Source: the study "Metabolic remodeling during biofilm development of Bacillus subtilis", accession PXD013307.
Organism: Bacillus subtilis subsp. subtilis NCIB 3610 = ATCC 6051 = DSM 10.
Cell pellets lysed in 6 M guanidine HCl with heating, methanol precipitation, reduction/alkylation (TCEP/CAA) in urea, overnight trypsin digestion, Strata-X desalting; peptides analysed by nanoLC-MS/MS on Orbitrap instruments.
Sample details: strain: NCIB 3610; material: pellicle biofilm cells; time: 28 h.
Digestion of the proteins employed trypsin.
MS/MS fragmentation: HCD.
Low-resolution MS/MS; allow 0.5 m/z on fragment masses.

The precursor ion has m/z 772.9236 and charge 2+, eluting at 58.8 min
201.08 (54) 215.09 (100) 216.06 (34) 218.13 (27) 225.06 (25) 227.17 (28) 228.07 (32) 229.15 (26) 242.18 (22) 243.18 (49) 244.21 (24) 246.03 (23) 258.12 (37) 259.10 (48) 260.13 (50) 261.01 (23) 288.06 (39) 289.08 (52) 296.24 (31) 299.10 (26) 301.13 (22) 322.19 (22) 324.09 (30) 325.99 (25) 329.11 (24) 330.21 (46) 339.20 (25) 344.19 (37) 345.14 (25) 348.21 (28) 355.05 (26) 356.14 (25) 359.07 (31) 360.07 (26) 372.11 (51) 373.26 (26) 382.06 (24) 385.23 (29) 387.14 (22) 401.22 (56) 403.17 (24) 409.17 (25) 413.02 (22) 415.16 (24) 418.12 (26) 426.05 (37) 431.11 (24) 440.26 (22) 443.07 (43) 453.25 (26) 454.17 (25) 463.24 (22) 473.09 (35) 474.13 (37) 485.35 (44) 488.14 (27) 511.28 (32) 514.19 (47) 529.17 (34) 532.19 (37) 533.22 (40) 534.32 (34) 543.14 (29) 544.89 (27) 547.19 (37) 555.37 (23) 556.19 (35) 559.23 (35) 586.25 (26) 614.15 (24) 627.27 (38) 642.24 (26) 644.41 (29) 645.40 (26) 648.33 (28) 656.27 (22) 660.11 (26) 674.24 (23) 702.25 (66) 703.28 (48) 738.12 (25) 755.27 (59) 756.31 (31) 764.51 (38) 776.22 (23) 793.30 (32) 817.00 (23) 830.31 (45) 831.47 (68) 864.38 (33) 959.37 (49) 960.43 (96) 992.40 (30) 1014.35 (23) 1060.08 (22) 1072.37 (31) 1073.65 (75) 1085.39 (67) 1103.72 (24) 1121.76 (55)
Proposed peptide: TLEELEQGLMILR
Confidence: probable, 90%
Other candidates: none close
Molecular formula: C67H117N17O22S; Mass error: +3.0 ppm; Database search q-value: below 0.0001
Fragment matches: b2 at 215.09, y6 at 702.25, y3 at 401.22, y8 at 959.37, y4-H2O at 514.19, y7 at 830.31, y2 at 288.06, y5-H2O at 627.27, b3 at 344.19, y4 at 532.19, b4 at 473.09, y9 at 1072.37, b5 at 586.25, b3-H2O at 325.99